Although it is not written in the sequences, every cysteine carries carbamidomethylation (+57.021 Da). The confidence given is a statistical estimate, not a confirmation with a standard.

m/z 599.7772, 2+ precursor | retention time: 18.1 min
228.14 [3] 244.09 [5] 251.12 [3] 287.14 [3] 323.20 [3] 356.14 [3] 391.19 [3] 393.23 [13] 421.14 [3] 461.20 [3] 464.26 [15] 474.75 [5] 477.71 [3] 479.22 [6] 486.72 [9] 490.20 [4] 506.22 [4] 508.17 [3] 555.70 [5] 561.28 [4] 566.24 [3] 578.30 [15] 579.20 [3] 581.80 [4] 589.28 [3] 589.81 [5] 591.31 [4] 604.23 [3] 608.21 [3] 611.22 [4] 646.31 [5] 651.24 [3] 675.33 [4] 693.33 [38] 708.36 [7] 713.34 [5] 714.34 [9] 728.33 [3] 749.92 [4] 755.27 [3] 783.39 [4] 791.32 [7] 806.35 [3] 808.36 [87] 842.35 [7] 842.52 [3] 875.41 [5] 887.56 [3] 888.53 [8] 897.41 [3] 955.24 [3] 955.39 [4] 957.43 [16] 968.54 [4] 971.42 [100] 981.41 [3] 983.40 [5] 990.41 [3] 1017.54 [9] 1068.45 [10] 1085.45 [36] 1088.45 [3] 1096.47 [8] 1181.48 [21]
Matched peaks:
  391.19 b3
  393.23 y3
  464.26 y4
  506.22 b4
  508.17 internal NYDD
  561.28 y5-17
  578.30 y5
  604.23 b5-17
  675.33 y6-18
  693.33 y6
  791.32 y7-17
  806.35 b7
  808.36 y7
  971.42 y8
  1068.45 y9-17
  1085.45 y9
Putative peptide: LNYDDNAAFR
Est. probability: 0.99
Molecular formula: C52H75N15O18
Monoisotopic mass: 1197.5415 Da
Share of listed intensity explained: 59%
Backbone bonds with an ion: 7 of 9
Neutral mass: 1197.540 Da
Residues whose order the peaks leave open: A8-R10

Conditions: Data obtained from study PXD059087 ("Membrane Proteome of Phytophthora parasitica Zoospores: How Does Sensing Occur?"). The analysed material came from Phytophthora nicotianae. Recorded for this sample: material: zoospore cell body membrane fraction; time: zoospore stage; medium: V8 liquid medium, then 2% water agar for 7 days, zoospores released in water; extract: membrane-enriched (Mem-PER), SDS-PAGE gel band in-gel tryptic digest. The digesting enzyme was trypsin. Analysis was carried out on timsTOF Pro.